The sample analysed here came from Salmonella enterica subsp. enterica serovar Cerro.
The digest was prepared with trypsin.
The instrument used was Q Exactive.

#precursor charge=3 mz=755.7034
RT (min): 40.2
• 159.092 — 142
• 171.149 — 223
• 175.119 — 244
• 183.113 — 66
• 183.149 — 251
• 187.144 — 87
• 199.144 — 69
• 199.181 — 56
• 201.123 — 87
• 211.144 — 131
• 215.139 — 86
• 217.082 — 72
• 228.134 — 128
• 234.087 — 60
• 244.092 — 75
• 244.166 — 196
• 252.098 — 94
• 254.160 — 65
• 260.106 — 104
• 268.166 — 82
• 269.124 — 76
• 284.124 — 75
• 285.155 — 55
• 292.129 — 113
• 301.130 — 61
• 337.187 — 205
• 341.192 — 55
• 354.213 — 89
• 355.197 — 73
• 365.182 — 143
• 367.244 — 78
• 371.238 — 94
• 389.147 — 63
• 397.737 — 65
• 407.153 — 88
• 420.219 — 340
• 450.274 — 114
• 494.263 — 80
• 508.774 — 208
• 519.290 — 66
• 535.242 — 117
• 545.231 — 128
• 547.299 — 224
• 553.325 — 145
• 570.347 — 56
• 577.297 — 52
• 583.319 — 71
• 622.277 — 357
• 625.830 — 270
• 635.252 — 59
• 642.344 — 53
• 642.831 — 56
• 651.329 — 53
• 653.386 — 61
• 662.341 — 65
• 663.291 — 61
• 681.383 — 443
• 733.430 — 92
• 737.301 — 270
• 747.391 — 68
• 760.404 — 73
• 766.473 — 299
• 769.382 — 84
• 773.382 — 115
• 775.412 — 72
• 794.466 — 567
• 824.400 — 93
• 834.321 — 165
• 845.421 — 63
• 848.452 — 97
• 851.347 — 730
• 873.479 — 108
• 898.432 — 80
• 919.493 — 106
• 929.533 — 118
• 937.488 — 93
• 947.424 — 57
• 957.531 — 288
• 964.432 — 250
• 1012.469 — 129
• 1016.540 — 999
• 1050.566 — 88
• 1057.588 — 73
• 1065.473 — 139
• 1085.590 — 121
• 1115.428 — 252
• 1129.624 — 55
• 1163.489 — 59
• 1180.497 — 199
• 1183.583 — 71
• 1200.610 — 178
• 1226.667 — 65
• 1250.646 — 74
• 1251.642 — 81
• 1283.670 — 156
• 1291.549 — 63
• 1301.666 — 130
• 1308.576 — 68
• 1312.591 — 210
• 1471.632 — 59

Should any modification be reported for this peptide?
No, there is none to report.

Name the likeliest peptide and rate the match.
1) RPLWQIYQDTLNDSDSSAR (0.99)

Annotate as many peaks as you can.
W immonium = 159.092, y1 = 175.119, int PL-CO = 183.149, int TL-CO = 187.144, int PL = 211.144, int TL = 215.139, int DT = 217.082, int LN = 228.134, int QD = 244.092, b2 = 254.160, int YQ = 292.129, b5++ = 341.192, b3 = 367.244, b6++ = 397.737, int YQD = 407.153, y4 = 420.219, y5 = 535.242, b4 = 553.325, y6 = 622.277, b10-NH3++ = 642.831, b10++ = 651.329, a5 = 653.386, b5 = 681.383, y7 = 737.301, a6 = 766.473, b6 = 794.466, y8-NH3 = 834.321, y8 = 851.347, a7 = 929.533, b7 = 957.531, y9 = 964.432, a8 = 1057.588, y10 = 1065.473, b8 = 1085.590, y11-NH3 = 1163.489, y11 = 1180.497, b9-NH3 = 1183.583, b9 = 1200.610, b10-H2O = 1283.670, y12-NH3 = 1291.549, b10 = 1301.666, y12 = 1308.576, y13 = 1471.632

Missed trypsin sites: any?
No site was missed.